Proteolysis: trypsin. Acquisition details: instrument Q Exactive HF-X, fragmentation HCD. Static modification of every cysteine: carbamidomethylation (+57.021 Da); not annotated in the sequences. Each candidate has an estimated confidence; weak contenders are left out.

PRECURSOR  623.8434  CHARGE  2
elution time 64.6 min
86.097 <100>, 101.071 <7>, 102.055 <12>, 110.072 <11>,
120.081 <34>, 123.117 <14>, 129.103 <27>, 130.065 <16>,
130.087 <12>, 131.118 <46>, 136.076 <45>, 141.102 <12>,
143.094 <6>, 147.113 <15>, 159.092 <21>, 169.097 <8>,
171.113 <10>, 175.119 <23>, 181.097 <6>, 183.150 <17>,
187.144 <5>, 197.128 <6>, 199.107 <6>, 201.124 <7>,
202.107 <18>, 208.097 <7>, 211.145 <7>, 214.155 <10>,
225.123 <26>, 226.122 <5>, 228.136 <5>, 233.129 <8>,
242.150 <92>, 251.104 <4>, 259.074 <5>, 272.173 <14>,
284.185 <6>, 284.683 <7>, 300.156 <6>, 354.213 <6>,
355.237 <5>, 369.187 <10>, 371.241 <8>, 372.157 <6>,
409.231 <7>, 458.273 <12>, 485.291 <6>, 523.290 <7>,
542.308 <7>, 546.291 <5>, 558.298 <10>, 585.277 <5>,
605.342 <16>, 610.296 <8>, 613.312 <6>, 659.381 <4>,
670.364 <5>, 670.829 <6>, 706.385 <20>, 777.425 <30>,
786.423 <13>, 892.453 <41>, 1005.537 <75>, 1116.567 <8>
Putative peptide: LQLDATFSPVR [0.99]
Formula: C56H91N15O17
Monoisotopic mass: 1245.6717 Da
Error: +0.4 ppm
Bond coverage: 8 of 10
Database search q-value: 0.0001
Order not shown by the fragments: L1-Q2, P9-V10
Fragment matches:
86.097: immonium L/I
101.071: immonium Q
120.081: immonium F
175.119: y1
197.128: int(PV)
214.155: a2
225.123: b2-17
242.150: b2
300.156: int(LDA)
354.213: y3-17
355.237: b3
371.241: y3
458.273: y4
523.290: b5-18
558.298: y10-18^2
605.342: y5
706.385: y6
777.425: y7
892.453: y8
1005.537: y9
1116.567: y10-17